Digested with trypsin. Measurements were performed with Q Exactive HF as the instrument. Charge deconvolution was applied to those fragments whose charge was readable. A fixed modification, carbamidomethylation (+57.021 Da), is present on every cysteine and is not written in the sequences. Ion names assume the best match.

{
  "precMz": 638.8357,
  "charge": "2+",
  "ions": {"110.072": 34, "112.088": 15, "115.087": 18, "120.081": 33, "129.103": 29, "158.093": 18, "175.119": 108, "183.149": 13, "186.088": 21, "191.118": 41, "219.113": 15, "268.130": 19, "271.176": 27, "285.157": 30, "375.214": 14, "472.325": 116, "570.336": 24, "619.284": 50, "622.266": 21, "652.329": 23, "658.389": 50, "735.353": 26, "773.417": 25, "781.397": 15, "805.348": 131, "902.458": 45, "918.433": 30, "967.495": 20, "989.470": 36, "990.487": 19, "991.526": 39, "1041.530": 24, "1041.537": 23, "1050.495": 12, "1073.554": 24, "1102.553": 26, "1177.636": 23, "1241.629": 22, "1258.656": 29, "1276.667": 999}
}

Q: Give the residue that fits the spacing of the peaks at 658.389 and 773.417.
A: The spacing comes out at 115.028. That corresponds to aspartate (D), residue mass 115.027.

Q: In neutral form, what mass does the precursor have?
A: Result 1275.657 Da; calc: (m/z − 1.00728) × 2.

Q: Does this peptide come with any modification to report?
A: None to report.

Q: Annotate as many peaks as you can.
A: 175.12: y1 | 472.33: y4 | 658.39: y6 | 773.42: y7 | 902.46: y8 | 219.11: b2 | 375.21: b3 | 619.28: b5 | 805.35: b7 | 918.43: b8 | 989.47: b9 | 1102.55: b10 | 158.09: y1-NH3 | 271.18: y2-NH3 | 1041.53: y9-NH3 | 191.12: a2 | 1276.67: precursor | 112.09: Imm-R-NH3 | 120.08: Imm-F

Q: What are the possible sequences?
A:
1) AFREDADLALR: very strong

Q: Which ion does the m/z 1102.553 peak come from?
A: m/z 1102.553, ion b10, the first 10 residues (AFREDADLAL), charge 1+.

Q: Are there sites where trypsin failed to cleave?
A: 1 found, after R3.

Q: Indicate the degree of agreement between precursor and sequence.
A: theoretical_mz=638.8359; error=-0.2 ppm.